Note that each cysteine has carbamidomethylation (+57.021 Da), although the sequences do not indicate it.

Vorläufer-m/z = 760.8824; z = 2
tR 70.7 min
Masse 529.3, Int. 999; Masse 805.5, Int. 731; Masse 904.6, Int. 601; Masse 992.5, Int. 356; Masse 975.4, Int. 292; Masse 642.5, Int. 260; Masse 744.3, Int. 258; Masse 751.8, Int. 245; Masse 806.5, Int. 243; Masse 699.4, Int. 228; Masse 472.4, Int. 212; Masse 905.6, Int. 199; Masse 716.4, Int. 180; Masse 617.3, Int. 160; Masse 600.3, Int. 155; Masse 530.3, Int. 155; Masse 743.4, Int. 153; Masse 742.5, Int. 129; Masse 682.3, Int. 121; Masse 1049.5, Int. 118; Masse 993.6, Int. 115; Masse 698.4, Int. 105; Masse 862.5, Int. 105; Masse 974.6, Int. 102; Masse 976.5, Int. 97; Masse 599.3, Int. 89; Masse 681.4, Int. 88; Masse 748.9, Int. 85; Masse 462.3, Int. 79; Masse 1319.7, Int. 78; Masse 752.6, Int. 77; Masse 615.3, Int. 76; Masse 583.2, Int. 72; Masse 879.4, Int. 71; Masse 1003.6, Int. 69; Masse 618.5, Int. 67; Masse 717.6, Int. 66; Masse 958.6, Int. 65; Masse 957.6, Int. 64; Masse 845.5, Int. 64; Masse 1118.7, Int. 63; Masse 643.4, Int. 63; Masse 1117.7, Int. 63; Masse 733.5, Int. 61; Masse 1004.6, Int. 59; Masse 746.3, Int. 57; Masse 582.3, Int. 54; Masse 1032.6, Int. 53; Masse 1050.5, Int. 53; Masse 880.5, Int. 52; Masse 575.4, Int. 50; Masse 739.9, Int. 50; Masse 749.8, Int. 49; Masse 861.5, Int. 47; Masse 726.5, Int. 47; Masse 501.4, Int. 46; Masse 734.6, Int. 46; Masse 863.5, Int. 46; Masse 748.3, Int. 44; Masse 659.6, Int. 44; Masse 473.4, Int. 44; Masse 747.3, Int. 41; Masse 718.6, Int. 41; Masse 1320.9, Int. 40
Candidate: SNSDNVVYIGPEVK (confidence 99%)
Monoisotopic mass: 1519.7518 Da
Explained intensity: 75%
Cleavages seen: 8 of 13
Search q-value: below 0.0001
Species: Magallana gigas
Precursor neutral mass: 1519.750 Da
Matched peaks: 472.4 = y4+, 473.4 = y4+ M+1, 529.3 = y5+, 530.3 = y5+ M+1, 599.3 = b6-H2O+, 600.3 = b6-NH3+, 617.3 = b6+, 618.5 = b6+ M+1, 642.5 = y6+, 643.4 = y6+ M+1, 698.4 = b7-H2O+, 699.4 = b7-NH3+, 716.4 = b7+, 751.8 = prec-H2O++, 805.5 = y7+, 806.5 = y7+ M+1, 861.5 = b8-H2O+, 862.5 = b8-NH3+, 863.5 = b8-NH3+ M+1, 879.4 = b8+, 904.6 = y8+, 905.6 = y8+ M+1, 974.6 = b9-H2O+, 975.4 = b9-NH3+, 976.5 = b9-NH3+ M+1, 992.5 = b9+, 993.6 = b9+ M+1, 1003.6 = y9+, 1032.6 = b10-NH3+, 1049.5 = b10+, 1050.5 = b10+ M+1, 1117.7 = y10+, 1319.7 = y12+, 1320.9 = y12+ M+1

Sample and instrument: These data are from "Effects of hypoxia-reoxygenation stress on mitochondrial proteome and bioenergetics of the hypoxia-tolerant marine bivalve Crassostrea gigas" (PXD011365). Taxon: Magallana gigas. Experimental condition: material: gill mitochondria; extract: phosphoprotein-enriched mitochondrial proteins. Protease used: trypsin. Fragmentation = CID. Low-resolution MS/MS; allow 0.5 m/z on fragment masses.